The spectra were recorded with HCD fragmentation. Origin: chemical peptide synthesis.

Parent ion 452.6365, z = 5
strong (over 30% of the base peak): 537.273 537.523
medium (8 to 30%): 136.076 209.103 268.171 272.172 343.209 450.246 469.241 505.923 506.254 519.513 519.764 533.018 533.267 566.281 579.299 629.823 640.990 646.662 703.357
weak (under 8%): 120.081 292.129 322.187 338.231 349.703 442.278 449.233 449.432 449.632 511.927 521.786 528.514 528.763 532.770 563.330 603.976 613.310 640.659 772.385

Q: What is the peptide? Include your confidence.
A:
1. LAHQIYQFTDKDKDNVAPR | firm, 99%

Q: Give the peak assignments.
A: y(14)³⁺ (566.28); y(12)²⁺ (703.36); y(3) (343.21); imm Y (136.08); y(11)²⁺ (629.82); b(4) (450.25); y(2) (272.17); y(10)²⁺ (579.30); y(16)³⁺ (646.66); y(12)³⁺ (469.24); b(5) (563.33); imm F (120.08); y(15)³⁺ (603.98); y(9)²⁺ (521.79); y(13)³⁺ (511.93); b(11)³⁺ (449.23); y(4) (442.28); b(3) (322.19)

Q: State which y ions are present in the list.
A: y2, y3, y4, y9, y10, y11, y12, y13, y14, y15 and y16.